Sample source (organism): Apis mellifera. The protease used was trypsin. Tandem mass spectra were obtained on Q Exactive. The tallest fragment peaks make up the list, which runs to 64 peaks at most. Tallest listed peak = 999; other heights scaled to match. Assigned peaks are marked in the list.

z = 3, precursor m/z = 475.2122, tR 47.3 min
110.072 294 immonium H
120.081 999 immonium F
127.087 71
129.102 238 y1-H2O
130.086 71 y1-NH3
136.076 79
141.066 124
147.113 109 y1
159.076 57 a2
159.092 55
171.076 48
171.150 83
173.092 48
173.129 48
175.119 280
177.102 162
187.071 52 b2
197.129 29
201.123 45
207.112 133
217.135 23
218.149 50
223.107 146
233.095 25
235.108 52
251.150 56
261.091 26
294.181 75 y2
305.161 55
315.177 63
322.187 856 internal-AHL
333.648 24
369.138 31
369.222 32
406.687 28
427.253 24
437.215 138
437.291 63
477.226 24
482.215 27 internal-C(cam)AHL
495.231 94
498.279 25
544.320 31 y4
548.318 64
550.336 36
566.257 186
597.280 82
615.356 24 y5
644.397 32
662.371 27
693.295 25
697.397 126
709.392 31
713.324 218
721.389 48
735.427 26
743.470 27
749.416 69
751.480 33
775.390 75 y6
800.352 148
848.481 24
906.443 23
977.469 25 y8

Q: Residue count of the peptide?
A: Peptide length = 12 residues.

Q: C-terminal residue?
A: Lysine [K].

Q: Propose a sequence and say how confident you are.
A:
1. ADMEAMC(cam)AHLFK, 99%

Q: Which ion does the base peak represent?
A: Ion immonium F is the peak at m/z 120.081: the immonium ion of phenylalanine.

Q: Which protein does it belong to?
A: Heat shock 70 kDa protein 4 isoform X1 (LOC408706, A0A7M7R918), residues 307 to 318 (shared; other genes: 1).

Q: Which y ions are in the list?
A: y1, y2, y4, y5, y6 and y8.